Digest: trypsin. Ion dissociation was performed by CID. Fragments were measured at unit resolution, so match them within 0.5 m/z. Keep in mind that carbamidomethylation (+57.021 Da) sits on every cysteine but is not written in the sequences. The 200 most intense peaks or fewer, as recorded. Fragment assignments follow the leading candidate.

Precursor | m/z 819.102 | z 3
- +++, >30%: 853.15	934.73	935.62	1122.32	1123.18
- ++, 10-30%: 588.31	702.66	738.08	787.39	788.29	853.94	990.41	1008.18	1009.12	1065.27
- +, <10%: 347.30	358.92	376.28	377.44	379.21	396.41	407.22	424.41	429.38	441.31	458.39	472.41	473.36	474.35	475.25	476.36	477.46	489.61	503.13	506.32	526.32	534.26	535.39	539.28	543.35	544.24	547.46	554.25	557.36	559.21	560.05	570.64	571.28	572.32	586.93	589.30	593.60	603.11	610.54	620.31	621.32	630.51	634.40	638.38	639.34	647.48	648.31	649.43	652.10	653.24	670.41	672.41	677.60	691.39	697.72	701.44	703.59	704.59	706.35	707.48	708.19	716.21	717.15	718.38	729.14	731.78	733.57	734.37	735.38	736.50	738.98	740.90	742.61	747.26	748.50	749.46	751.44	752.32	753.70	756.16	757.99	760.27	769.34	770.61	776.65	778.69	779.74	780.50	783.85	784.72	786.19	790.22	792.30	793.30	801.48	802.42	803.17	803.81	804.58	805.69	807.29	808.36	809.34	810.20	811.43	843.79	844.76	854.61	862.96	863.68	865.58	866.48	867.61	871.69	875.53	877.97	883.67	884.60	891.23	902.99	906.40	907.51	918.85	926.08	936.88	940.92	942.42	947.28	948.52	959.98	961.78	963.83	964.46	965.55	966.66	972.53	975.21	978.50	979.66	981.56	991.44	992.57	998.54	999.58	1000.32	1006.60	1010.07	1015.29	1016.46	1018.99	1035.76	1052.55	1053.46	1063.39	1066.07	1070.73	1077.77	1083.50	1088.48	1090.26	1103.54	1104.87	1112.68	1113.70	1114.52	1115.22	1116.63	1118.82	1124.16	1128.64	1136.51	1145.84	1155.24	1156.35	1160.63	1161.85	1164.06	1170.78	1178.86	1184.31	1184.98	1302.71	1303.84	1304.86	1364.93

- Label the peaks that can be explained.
  934.73 is y(16)++, 1122.32 is y(19)++, 853.15 is y(15)++, 738.08 is y(13)++, 1008.18 is y(17)++, 1065.27 is y(18)++, 702.66 is y(12)++, 787.39 is y(14)++, 588.31 is b(5)+, 652.10 is y(11)++, 734.37 is b(6)-NH3+, 571.28 is b(5)-NH3+, 751.44 is b(6)+, 589.30 is b(5)+ isotope, 701.44 is y(6)+, 441.31 is b(4)+, 1052.55 is b(9)+, 572.32 is b(5)-NH3+ isotope, 1302.71 is y(11)+, 1303.84 is y(11)+ isotope, 735.38 is b(6)-NH3+ isotope, 1053.46 is b(9)+ isotope

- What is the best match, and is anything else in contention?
  VINNFYMVATPEVYITKPVEK 99%

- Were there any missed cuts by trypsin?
  The peptide contains none.

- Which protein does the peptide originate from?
  Integrin alpha second immunoglobulin-like domain-containing protein (A0A8W8M8W7), residues 770 to 790 (not unique: other genes encoding it, 1).

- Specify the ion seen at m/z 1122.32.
  m/z: 1122.32 | Ion: y(19)++ | Description: the last 19 residues (NNFYMVATPEVYITKPVEK), charge 2+